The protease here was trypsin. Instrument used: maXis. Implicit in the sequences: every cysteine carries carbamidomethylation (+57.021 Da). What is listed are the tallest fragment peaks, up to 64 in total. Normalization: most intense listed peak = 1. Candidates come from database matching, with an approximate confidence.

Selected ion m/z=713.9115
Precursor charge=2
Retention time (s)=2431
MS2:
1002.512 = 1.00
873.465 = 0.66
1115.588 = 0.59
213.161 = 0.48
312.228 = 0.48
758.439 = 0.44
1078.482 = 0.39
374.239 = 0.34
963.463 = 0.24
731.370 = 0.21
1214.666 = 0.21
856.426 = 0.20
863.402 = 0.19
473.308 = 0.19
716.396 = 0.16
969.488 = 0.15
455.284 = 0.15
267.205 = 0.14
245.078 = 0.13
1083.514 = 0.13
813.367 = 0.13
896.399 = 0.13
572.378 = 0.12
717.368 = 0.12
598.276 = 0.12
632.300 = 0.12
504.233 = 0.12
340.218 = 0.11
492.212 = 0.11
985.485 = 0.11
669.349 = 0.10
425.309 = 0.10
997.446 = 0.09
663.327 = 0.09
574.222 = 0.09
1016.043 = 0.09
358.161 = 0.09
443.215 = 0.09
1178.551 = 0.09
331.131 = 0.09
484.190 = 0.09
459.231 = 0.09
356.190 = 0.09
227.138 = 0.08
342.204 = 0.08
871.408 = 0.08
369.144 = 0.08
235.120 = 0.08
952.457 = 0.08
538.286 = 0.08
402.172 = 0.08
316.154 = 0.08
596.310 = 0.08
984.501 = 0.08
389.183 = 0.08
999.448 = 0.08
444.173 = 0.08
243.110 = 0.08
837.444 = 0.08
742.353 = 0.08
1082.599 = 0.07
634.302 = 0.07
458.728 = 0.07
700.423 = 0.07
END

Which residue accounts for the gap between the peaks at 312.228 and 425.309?
Observed difference: 113.081. Matching residue: leucine or isoleucine (L/I). Residue mass: 113.084.

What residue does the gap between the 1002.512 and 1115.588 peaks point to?
With a residue mass of 113.084, leucine or isoleucine (L/I) matches the gap of 113.076.

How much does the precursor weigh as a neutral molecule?
It comes to 1425.808 Da, via (m/z − 1.00728) × 2.

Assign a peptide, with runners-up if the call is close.
1. VLVIEDGEVVNLK (0.99)

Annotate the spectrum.
y3 (374.24), y4 (473.31), y5 (572.38), y7 (758.44), y8 (873.47), y9 (1002.51), y10 (1115.59), y11 (1214.67), b2 (213.16), b3 (312.23), b4 (425.31), y6-H2O 2+ (342.20), y9-H2O (984.50), y9-NH3 (985.49), b8-H2O (837.44), internal ED (245.08), internal IED (358.16), internal LVIE (455.28)

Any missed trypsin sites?
It has none.

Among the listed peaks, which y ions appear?
y3, y4, y5, y7, y8, y9, y10 and y11.